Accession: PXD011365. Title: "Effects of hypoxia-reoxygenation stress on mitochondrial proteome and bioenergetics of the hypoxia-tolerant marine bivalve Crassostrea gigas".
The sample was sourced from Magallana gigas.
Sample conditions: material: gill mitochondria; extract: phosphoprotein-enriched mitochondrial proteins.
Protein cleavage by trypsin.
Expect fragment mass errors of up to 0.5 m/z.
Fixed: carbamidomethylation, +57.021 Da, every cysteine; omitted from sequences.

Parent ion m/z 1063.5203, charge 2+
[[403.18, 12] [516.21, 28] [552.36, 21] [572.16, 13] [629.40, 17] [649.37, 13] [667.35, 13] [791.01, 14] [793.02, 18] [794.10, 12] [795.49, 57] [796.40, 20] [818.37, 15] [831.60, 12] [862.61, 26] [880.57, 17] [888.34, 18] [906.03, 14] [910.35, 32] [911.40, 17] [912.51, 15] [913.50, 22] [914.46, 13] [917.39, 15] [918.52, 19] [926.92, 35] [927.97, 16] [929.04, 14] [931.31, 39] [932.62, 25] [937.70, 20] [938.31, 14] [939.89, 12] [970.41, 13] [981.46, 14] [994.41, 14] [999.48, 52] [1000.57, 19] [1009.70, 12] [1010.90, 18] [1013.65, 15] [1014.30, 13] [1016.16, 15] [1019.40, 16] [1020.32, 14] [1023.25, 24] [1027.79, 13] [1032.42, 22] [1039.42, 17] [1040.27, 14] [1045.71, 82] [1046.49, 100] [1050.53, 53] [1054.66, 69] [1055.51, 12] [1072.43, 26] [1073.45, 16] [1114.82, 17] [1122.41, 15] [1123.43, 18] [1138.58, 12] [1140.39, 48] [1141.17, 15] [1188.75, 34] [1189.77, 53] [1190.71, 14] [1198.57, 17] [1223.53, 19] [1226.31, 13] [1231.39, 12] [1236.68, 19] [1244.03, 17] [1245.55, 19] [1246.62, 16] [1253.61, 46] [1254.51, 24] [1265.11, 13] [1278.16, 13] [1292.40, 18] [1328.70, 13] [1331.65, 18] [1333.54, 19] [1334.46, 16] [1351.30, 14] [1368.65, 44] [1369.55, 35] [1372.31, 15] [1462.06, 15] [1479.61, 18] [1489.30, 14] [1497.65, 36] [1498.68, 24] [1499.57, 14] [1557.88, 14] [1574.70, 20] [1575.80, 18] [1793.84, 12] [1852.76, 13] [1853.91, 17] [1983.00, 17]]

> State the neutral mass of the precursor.
That works out to 2125.026 Da: (m/z − 1.00728) × 2.

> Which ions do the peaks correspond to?
b3 (403.18), b4 (516.21), y4 (552.36), b5 (629.40), y5 (667.35), y6 (795.49), y6 iso1 (796.40), y14^2 (862.61), y7 (910.35), y7 iso1 (911.40), y15^2 (926.92), y8 (1039.42), y8 iso1 (1040.27), precursor-18^2 (1054.66), y9 (1140.39), b10-18 (1198.57), y10 (1253.61), y10 iso1 (1254.51), b11 (1331.65), y11 (1368.65), y11 iso1 (1369.55), y12 (1497.65), y12 iso1 (1498.68), b13 (1574.70), b13 iso1 (1575.80), y15 (1852.76), y15 iso1 (1853.91)

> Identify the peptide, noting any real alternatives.
CIELIEDLTEDKDNYKK [99%]

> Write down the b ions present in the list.
b3, b4, b5, b11 and b13.

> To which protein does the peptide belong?
Histidine kinase/HSP90-like ATPase domain-containing protein (A0A8W8HTP1), residues 432 to 448 (not unique: other genes encoding it, 7).

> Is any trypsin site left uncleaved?
Total missed: 2 (after K12 and K16).

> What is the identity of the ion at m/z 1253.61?
You are looking at y10 at m/z 1253.61, which corresponds to the last 10 residues (LTEDKDNYKK), charge 1+.